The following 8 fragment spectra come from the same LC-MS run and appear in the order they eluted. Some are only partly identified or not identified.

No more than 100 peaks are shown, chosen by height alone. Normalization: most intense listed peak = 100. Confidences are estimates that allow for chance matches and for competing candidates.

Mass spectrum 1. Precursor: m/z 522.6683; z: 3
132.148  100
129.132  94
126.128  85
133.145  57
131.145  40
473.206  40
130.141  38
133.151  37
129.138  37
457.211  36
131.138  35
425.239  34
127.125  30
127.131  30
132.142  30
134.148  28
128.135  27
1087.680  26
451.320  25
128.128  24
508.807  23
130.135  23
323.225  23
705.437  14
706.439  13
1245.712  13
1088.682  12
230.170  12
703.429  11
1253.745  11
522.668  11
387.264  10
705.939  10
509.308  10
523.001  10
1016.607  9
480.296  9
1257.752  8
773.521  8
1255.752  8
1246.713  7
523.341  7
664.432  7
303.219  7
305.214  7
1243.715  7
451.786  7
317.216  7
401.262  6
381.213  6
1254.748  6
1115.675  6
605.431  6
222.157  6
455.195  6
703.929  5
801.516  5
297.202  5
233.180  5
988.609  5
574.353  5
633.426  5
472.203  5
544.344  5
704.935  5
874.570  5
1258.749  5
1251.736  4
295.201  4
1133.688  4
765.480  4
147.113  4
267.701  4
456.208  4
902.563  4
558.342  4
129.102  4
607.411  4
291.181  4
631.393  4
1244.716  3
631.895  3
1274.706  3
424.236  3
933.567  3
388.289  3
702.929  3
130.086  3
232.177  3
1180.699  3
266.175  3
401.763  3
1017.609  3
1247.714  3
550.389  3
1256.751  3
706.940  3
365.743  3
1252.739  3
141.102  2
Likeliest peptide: not identified

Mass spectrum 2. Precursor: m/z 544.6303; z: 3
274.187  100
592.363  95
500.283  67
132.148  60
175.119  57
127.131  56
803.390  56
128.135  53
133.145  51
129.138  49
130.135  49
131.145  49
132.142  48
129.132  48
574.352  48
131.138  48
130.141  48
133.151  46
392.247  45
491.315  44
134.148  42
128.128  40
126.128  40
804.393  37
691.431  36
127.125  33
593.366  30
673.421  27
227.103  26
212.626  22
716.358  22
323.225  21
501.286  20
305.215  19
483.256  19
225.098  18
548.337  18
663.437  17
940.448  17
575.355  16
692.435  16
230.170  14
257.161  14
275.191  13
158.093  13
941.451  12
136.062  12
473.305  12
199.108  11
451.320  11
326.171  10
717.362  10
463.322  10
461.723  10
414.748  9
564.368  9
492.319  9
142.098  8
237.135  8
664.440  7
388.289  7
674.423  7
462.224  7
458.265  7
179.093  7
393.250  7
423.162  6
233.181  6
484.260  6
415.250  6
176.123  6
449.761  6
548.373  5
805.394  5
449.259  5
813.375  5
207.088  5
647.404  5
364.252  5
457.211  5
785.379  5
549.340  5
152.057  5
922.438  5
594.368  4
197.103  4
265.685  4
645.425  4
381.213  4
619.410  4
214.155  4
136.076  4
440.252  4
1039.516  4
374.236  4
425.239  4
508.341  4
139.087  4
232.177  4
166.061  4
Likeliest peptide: no reliable match

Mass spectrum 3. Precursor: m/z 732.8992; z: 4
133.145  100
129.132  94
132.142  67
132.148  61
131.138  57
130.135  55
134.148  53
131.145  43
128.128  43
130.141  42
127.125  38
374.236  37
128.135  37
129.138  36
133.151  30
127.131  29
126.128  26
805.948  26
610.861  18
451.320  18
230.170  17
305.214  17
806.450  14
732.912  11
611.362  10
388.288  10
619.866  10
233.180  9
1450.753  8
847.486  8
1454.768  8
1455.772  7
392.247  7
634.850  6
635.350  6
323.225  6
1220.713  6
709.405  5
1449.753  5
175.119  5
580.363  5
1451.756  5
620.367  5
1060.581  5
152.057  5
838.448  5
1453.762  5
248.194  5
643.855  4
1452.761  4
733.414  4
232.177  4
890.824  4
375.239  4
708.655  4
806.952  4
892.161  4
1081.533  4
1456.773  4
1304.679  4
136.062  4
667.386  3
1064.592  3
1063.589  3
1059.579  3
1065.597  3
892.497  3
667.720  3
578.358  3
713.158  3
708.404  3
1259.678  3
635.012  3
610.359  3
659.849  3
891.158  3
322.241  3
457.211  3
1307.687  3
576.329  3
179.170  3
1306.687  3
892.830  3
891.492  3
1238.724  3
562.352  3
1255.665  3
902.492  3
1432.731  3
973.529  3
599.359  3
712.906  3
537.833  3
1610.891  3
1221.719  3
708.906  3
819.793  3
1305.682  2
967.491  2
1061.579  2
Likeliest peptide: [TMTpro]-S[Phospho]PTK[TMTpro]TDPK[TMTpro]NEEEEK[TMTpro] - toss-up, 50%; alternatively [TMTpro]-SPT[Phospho]K[TMTpro]TDPK[TMTpro]NEEEEK[TMTpro] - long shot, 30%; alternatively [TMTpro]-SPTK[TMTpro]T[Phospho]DPK[TMTpro]NEEEEK[TMTpro] - long shot, 15%
Explained peaks (top candidate):
reporter ion: 133.145
reporter ion: 129.132
reporter ion: 132.142
reporter ion: 132.148
reporter ion: 131.138
reporter ion: 130.135
reporter ion: 134.148
reporter ion: 131.145
reporter ion: 128.128
reporter ion: 130.141
reporter ion: 127.125
reporter ion: 128.135
reporter ion: 129.138
reporter ion: 133.151
reporter ion: 127.131
reporter ion: 126.128
y8++: 805.948
b6-H3PO4++: 610.861
y1: 451.320
tag ion: 305.214
y8++ 13C: 806.450
b6-H3PO4++ 13C: 611.362
internal PTK[TMTpro]TD: 847.486
b6-H3PO4: 1220.713
y3: 709.405
y2: 580.363
y4: 838.448
precursor-H3PO4++++ 13C: 708.655
y8++ 13C2: 806.952
y6: 1081.533
precursor-H3PO4++++: 708.404
b6++: 659.849
y2-H2O: 562.352
internal PK[TMTpro]NEE: 902.492
y8: 1610.891
b6-H3PO4 13C: 1221.719
precursor-H3PO4++++ 13C2: 708.906
y13+++: 819.793
y5: 967.491

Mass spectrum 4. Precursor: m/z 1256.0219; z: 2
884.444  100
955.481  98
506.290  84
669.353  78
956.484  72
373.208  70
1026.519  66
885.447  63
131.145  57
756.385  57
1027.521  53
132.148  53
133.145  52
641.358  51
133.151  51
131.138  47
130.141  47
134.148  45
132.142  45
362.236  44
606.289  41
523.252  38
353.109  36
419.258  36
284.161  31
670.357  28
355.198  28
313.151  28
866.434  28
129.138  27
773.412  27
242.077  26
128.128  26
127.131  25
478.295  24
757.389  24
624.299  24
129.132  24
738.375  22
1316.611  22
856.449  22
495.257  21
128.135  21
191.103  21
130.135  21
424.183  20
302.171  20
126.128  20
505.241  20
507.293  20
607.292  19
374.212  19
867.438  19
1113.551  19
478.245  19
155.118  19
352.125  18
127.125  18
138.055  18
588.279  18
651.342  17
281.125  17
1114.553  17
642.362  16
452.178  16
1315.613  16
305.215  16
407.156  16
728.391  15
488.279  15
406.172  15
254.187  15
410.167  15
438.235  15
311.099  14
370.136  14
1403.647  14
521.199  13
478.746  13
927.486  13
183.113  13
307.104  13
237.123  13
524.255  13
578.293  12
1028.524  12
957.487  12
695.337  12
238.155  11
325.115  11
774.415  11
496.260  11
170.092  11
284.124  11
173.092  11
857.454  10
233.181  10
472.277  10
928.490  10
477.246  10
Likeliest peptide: no confident match

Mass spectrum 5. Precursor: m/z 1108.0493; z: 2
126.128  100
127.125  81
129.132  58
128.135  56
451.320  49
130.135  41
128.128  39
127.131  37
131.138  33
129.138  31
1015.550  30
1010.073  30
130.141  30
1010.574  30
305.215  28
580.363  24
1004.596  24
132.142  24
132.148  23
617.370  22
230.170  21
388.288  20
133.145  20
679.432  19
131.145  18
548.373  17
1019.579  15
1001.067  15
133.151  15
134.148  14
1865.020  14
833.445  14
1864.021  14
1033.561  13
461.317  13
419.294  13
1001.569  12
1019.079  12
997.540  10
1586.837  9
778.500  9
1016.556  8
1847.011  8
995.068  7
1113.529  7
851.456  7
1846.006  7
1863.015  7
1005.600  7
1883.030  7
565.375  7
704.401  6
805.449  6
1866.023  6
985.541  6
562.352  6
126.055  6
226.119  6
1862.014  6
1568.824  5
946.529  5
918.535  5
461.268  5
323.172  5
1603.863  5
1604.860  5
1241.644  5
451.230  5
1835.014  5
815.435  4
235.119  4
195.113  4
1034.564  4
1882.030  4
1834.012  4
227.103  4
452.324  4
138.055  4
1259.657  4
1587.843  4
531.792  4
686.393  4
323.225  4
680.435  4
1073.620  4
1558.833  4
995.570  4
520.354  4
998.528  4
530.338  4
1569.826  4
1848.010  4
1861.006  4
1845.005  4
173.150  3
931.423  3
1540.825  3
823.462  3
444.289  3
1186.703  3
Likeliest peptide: [TMTpro]-RSS[Phospho]SELS[Phospho]PEVVEK[TMTpro] - very likely, 85%; alternatively [TMTpro]-RSSS[Phospho]ELS[Phospho]PEVVEK[TMTpro] - long shot, 5%; alternatively [TMTpro]-RS[Phospho]SSELS[Phospho]PEVVEK[TMTpro] - long shot, 5%
From protein: Serine/arginine repetitive matrix protein 2 (Srrm2, Q8BTI8)
Species: Mus musculus
Explained peaks (top candidate):
reporter ion: 126.128
reporter ion: 127.125
reporter ion: 129.132
reporter ion: 128.135
y1: 451.320
reporter ion: 130.135
reporter ion: 128.128
reporter ion: 127.131
reporter ion: 131.138
reporter ion: 129.138
reporter ion: 130.141
tag ion: 305.215
y2: 580.363
y6: 1004.596
reporter ion: 132.142
reporter ion: 132.148
b3-H3PO4: 617.370
reporter ion: 133.145
y3: 679.432
reporter ion: 131.145
reporter ion: 133.151
reporter ion: 134.148
b5-H3PO4: 833.445
b1: 461.317
y4: 778.500
b7-H3PO4: 1113.529
y6 13C: 1005.600
b4-H3PO4: 704.401
y2-H2O: 562.352
b6-H3PO4: 946.529
y1 13C: 452.324
y3 13C: 680.435
y7-H3PO4: 1073.620
a2: 520.354
b2-H2O: 530.338
b5: 931.423
y8-H3PO4: 1186.703

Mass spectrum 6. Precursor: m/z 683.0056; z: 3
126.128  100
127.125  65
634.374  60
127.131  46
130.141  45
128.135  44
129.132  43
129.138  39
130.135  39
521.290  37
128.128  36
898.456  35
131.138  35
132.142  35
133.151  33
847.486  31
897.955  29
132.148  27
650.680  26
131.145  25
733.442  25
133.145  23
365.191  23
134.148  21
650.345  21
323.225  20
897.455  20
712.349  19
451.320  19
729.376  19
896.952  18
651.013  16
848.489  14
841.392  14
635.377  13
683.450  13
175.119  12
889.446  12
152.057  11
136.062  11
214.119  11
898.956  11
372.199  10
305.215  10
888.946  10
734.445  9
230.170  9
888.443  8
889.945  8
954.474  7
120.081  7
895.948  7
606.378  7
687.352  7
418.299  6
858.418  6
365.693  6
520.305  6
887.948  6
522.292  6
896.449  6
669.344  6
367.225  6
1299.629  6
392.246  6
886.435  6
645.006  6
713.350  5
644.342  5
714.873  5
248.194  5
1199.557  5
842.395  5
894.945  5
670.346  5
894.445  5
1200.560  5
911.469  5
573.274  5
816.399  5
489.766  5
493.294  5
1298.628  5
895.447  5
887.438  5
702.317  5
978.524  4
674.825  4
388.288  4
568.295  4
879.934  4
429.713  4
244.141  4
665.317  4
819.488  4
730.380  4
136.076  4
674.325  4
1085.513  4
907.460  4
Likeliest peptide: [TMTpro]-SEIVNMLEGSGRQS[Phospho]R - near certain, 98%
From protein: Ankyrin-1 (Ank1, Q02357)
Species: Mus musculus
Explained peaks:
reporter ion: 126.128
reporter ion: 127.125
b3: 634.374
reporter ion: 127.131
reporter ion: 130.141
reporter ion: 128.135
reporter ion: 129.132
reporter ion: 129.138
reporter ion: 130.135
b2: 521.290
reporter ion: 128.128
reporter ion: 131.138
reporter ion: 132.142
reporter ion: 133.151
b5: 847.486
reporter ion: 132.148
precursor-H3PO4+++ 13C: 650.680
reporter ion: 131.145
b4: 733.442
reporter ion: 133.145
y7-H3PO4++: 365.191
reporter ion: 134.148
precursor-H3PO4+++: 650.345
y7-H3PO4: 729.376
precursor-H3PO4+++ 13C2: 651.013
b5 13C: 848.489
b3 13C: 635.377
y1: 175.119
y3-H3PO4: 372.199
tag ion: 305.215
b4 13C: 734.445
a3: 606.378
y8-H3PO4: 858.418
y7-H3PO4++ 13C: 365.693
b2 13C: 522.292
b1: 392.246
y13-H3PO4++: 714.873
a2: 493.294
b6: 978.524
y8-H3PO4++: 429.713
y2-H3PO4: 244.141
a5: 819.488
y7-H3PO4 13C: 730.380

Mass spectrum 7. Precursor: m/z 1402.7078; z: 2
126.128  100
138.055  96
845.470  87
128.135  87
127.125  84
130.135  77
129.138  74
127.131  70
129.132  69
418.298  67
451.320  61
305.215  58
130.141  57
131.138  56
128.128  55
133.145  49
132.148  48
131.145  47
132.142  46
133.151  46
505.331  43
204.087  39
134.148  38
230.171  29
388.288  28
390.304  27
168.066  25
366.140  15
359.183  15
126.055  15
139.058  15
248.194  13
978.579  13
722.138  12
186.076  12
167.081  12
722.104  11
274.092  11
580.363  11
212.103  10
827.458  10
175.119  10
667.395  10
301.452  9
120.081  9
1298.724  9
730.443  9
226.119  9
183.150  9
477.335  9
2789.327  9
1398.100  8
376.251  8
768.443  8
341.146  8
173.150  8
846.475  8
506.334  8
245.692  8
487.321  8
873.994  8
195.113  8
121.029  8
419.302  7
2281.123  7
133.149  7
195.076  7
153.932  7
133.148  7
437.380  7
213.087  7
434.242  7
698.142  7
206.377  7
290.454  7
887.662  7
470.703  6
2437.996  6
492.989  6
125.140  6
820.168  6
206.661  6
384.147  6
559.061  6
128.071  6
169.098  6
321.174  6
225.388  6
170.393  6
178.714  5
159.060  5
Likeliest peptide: [TMTpro]-LSPQDPPLAS[Phospho]PATS[Phospho]PLTSEK[TMTpro] - likely, 75%; alternatively [TMTpro]-LSPQDPPLAS[Phospho]PAT[Phospho]SPLTSEK[TMTpro] - long shot, 10%; alternatively [TMTpro]-LSPQDPPLASPAT[Phospho]S[Phospho]PLTSEK[TMTpro] - long shot, 5%
Explained peaks (top candidate):
reporter ion: 126.128
b5: 845.470
reporter ion: 128.135
reporter ion: 127.125
reporter ion: 130.135
reporter ion: 129.138
reporter ion: 127.131
reporter ion: 129.132
b1: 418.298
y1: 451.320
tag ion: 305.215
reporter ion: 130.141
reporter ion: 131.138
reporter ion: 128.128
reporter ion: 133.145
reporter ion: 132.148
reporter ion: 131.145
reporter ion: 132.142
reporter ion: 133.151
b2: 505.331
reporter ion: 134.148
a1: 390.304
y6: 978.579
y2: 580.363
b5-H2O: 827.458
y3: 667.395
b4: 730.443
a2: 477.335
y4: 768.443
internal PQD: 341.146
b5 13C: 846.475
b2 13C: 506.334
b2-H2O: 487.321
b1 13C: 419.302
reporter ion: 133.149
reporter ion: 133.148

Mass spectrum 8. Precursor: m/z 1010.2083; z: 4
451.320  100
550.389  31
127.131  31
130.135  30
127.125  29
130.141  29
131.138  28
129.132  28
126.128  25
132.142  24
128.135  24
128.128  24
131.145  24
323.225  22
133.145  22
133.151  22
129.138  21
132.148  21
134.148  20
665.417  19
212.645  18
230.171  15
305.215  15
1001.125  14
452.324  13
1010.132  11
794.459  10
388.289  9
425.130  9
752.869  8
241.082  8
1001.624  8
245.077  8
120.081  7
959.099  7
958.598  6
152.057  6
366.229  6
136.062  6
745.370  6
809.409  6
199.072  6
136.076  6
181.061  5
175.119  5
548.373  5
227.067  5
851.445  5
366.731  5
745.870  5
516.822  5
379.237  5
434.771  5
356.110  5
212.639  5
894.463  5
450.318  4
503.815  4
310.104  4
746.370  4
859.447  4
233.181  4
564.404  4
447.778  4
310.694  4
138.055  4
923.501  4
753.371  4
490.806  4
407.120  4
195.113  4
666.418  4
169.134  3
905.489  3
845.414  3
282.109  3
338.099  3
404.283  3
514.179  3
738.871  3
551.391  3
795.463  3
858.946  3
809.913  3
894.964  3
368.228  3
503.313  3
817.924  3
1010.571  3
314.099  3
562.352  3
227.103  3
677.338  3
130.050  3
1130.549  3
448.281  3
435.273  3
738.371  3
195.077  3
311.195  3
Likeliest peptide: unidentified

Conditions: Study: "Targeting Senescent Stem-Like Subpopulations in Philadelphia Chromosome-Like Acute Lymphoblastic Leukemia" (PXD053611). Derived from Mus musculus. Sample conditions: run type: fraction series; material: leukemia cells from xenograft; health: CRLF2-rearranged Ph-like B-cell acute lymphoblastic leukemia; treatment: ruxolitinib in vivo; extract: TiO2 phosphopeptide enrichment; mixed channels: ruxolitinib 0, 3, 7, 28, 56 days in two xenograft models; fraction: 11. Proteolysis: trypsin. Note that the data were acquired on Q Exactive HF with HCD fragmentation.